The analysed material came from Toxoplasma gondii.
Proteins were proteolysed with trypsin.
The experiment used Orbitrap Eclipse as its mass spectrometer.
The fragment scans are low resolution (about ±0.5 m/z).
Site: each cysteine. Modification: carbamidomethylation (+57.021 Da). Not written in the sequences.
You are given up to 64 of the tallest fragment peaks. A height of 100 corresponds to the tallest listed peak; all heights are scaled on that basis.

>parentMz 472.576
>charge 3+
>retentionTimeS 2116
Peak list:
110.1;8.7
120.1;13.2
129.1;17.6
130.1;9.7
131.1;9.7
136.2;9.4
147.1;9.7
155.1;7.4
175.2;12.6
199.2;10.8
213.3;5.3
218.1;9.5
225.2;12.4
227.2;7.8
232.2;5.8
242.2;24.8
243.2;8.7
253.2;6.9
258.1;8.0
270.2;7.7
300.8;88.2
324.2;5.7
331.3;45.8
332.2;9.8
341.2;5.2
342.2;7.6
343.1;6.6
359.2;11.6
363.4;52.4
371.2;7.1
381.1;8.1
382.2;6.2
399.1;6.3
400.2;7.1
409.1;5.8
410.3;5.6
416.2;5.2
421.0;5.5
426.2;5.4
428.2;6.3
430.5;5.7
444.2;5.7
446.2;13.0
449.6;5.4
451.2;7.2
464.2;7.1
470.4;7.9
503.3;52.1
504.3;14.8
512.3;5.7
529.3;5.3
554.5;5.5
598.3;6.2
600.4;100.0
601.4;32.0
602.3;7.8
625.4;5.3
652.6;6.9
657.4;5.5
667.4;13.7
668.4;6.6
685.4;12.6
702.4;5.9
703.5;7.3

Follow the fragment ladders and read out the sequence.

In neutral form, the 3+ precursor at m/z 472.576 has a mass of 1414.706 Da.

y series | from C-terminus | start H2O + H+ (19.018):
y1 175.2: +156.2 = R
y2 232.2: +57.0 = G
y3 331.3: +99.1 = V
y4 446.2: +114.9 = D
y5 503.3: +57.1 = G
y6 600.4: +97.1 = P
End of the y ladder to MH+: 815.3 = a gap (residues unknown)

b ions: N-terminus first, starting mass one proton (1.007):
b2 242.2: +241.2 = possibly K/Q + L/I (order not shown)
b3 371.2: +129.0 = E
b5 529.3: +158.1 = possibly A + S, or G + T (order not shown)
b7 703.5: +174.2 = tentatively S + S

From b 703.5, y 600.4 and the neutral mass: 112.8 = L/I

Partial sequence: <241.2>E<158.1><174.2>LPGDVGR. Each L may be isoleucine.

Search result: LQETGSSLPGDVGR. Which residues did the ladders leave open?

LQ weighs 241.143, for the gap of 241.2.
TG weighs 158.069, for the gap of 158.1.
SS weighs 174.064, for the gap of 174.2.
Peptide mass: 1414.705 Da (calculated).

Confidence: very high, 99%
Peak annotations: 175.2 is y1 | 225.2 is b2-NH3 | 232.2 is y2 | 242.2 is b2 | 300.8 is y6 2+ | 331.3 is y3 | 371.2 is b3 | 446.2 is y4 | 503.3 is y5 | 504.3 is y5 isotope | 529.3 is b5 | 598.3 is b6-H2O | 600.4 is y6 | 601.4 is y6 isotope | 685.4 is b7-H2O | 703.5 is b7